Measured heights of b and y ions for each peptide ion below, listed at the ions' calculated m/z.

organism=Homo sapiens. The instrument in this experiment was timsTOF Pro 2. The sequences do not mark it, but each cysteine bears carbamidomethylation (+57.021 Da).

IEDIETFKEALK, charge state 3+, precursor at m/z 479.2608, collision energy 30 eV
<peaks>
1176.5782(475) (b10)
1078.6143(641) (y9)
965.5302(550) (y8)
836.4876(796) (y7)
735.4399(625) (y6)
661.8455(999) (y11^2+)
597.3243(604) (y10^2+)
539.8108(945) (y9^2+)
483.2687(823) (y8^2+)
460.2766(561) (y4)
358.1609(518) (b3)
</peaks>

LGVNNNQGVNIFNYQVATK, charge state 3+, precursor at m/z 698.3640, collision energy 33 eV
<peaks>
1123.5854(509) (b11)
1083.5834(681) (y9)
1010.5014(549) (b10)
896.4584(886) (b9)
823.4308(999) (y7)
797.3900(741) (b8)
740.3686(834) (b7)
709.3879(655) (y6)
612.3100(999) (b6)
546.3246(794) (y5)
498.2671(708) (b5)
270.1812(966) (b3)
</peaks>

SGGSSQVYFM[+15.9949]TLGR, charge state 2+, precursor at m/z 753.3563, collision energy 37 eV
<peaks>
1217.5983(666) (y10)
1060.4404(586) (b10)
1002.5077(729) (y8)
903.4393(850) (y7)
766.3366(557) (b8)
740.3760(568) (y6)
603.2733(333) (b7)
593.3076(999) (y5)
504.2049(844) (b6)
446.2722(557) (y4)
345.2245(901) (y3)
</peaks>

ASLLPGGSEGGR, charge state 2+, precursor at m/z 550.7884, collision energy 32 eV
<peaks>
829.4163(184) (y9)
716.3322(999) (y8)
619.2794(159) (y7)
562.2580(312) (y6)
385.2445(225) (b4)
289.1619(96) (y3)
272.1605(230) (b3)
</peaks>

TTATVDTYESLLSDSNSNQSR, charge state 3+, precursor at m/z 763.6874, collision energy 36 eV
<peaks>
1220.5865(301) (y11)
1182.5525(380) (b11)
1107.5026(931) (y10)
1069.4684(500) (b10)
994.4185(681) (y9)
982.4364(761) (b9)
908.4032(477) (y16^2+)
907.3864(818) (y8)
853.3938(68) (b8)
792.3595(630) (y7)
718.8342(608) (y13^2+)
705.3275(778) (y6)
690.3304(585) (b7)
654.3129(999) (y12^2+)
591.2845(926) (y5)
589.2828(767) (b6)
554.2549(789) (y10^2+)
504.2525(681) (y4)
497.7129(874) (y9^2+)
454.1968(982) (y8^2+)
396.6834(767) (y7^2+)
390.2096(596) (y3)
375.1874(466) (b4)
262.1510(159) (y2)
</peaks>

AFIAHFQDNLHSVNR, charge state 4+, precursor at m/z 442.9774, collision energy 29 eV
<peaks>
954.4752(999) (y8)
839.4482(140) (y7)
719.3527(902) (y12^2+)
612.3212(585) (y5)
522.7485(210) (b9^2+)
475.2623(703) (y4)
</peaks>

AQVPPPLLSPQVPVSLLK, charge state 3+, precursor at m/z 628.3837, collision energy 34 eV
<peaks>
1067.6459(486) (y10)
980.6139(266) (y9)
906.5533(355) (y17^2+)
883.5612(565) (y8)
792.9898(728) (y15^2+)
755.5026(388) (y7)
744.4634(551) (y14^2+)
703.4138(541) (b7)
656.4341(705) (y6)
590.3297(537) (b6)
534.3266(406) (y10^2+)
493.2769(462) (b5)
490.8106(999) (y9^2+)
</peaks>

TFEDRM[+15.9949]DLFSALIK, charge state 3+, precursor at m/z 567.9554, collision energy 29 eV
<peaks>
911.3564(247) (b7)
800.9056(394) (y13^2+)
796.3294(247) (b6)
778.3767(362) (b13^2+)
727.3714(999) (y12^2+)
678.4185(197) (y6)
662.8501(82) (y11^2+)
531.3501(372) (y5)
456.1818(619) (b7^2+)
260.1969(713) (y2)
</peaks>

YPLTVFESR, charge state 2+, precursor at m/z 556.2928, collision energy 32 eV
<peaks>
948.5149(719) (y8)
937.4666(245) (b8)
851.4622(579) (y7)
738.3781(474) (y6)
637.3304(999) (y5)
574.3235(567) (b5)
538.2620(451) (y4)
475.2551(657) (b4)
391.1936(766) (y3)
</peaks>

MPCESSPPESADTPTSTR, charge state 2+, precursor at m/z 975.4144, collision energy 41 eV
<peaks>
1432.6550(297) (y14)
1288.4821(999) (b12)
1258.5909(508) (y12)
848.4108(362) (y8)
777.3737(70) (y7)
692.2378(632) (b6)
662.3468(486) (y6)
605.2058(599) (b5)
561.2991(761) (y5)
389.1312(400) (b3)
</peaks>

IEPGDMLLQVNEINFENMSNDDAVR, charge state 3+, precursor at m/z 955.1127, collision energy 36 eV
<peaks>
1339.6562(319) (b12)
1311.1022(603) (y23^2+)
1297.5477(526) (y11)
1234.0651(386) (y21^2+)
1210.6136(502) (b11)
1150.4794(492) (y10)
1111.0314(521) (y19^2+)
1096.5707(545) (b10)
1054.4893(811) (y18^2+)
1021.4367(478) (y9)
997.9473(569) (y17^2+)
997.5023(381) (b9)
933.9180(599) (y16^2+)
907.3938(333) (y8)
869.4437(642) (b8)
827.3623(642) (y14^2+)
776.3533(531) (y7)
756.3597(999) (b7)
706.2990(657) (y12^2+)
689.3213(420) (y6)
643.2756(294) (b6)
397.2082(145) (b4)
</peaks>

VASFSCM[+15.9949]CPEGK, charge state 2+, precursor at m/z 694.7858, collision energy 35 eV
<peaks>
1289.4958(428) (y11)
1242.4587(117) (b11)
1218.4587(423) (y10)
1185.4374(729) (b10)
1131.4268(591) (y9)
984.3583(897) (y8)
897.3263(362) (y7)
737.2957(999) (y6)
652.2759(403) (b6)
590.2603(699) (y5)
430.2296(489) (y4)
405.2133(699) (b4)
333.1768(545) (y3)
258.1448(872) (b3)
</peaks>

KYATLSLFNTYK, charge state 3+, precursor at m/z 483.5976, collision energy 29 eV
<peaks>
1038.5619(524) (b9)
872.4512(587) (y7)
785.4192(479) (y6)
777.4505(690) (b7)
672.3351(999) (y5)
664.3665(394) (b6)
579.3137(448) (y10^2+)
577.3344(771) (b5)
525.2667(900) (y4)
464.2504(542) (b4)
411.2238(493) (y3)
393.2133(587) (y6^2+)
389.2289(838) (b7^2+)
363.2027(502) (b3)
336.6712(712) (y5^2+)
310.1761(175) (y2)
292.1656(556) (b2)
</peaks>